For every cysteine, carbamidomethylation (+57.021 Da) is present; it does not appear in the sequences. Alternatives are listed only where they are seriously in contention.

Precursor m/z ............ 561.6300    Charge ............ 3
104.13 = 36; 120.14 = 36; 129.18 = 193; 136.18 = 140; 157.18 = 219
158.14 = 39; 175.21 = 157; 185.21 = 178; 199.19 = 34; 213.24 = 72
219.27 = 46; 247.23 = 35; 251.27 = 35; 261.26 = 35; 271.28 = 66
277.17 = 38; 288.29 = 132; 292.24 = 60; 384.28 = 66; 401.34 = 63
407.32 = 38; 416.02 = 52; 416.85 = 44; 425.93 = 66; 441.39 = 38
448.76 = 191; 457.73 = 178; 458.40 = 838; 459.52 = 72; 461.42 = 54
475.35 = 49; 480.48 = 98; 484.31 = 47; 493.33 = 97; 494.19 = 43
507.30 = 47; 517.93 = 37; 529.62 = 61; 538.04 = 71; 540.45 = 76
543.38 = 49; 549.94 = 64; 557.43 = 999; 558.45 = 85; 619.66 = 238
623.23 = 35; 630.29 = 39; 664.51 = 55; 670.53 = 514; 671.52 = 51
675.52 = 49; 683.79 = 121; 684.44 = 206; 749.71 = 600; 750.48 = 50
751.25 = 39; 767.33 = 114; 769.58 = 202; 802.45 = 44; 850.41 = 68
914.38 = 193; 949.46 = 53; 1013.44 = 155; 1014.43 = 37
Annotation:
175.21 y(1)
288.29 y(2)
401.34 y(3)
458.40 y(4)
557.43 y(5)
670.53 y(6)
769.58 y(7)
292.24 b(2)
407.32 b(3)
767.33 b(7)
914.38 b(8)
457.73 b(8)^2
1013.44 b(9)
157.18 y(1)-18
448.76 b(8)-18^2
136.18 imm Y
459.52 y(4) isotope
558.45 y(5) isotope
671.52 y(6) isotope
1014.43 b(9) isotope
Suggested sequence: YKDSGSEM[+15.9949]VLVGLLR [99%]
PTMs: oxidation on M8
Chemical formula: C73H123N19O24S
Mass error: -1.6 ppm

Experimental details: Sample: Salmonella phage SPN3US. Proteins were digested with trypsin. Instrument of acquisition: Orbitrap Fusion Lumos. Fragments were measured at unit resolution, so match them within 0.5 m/z.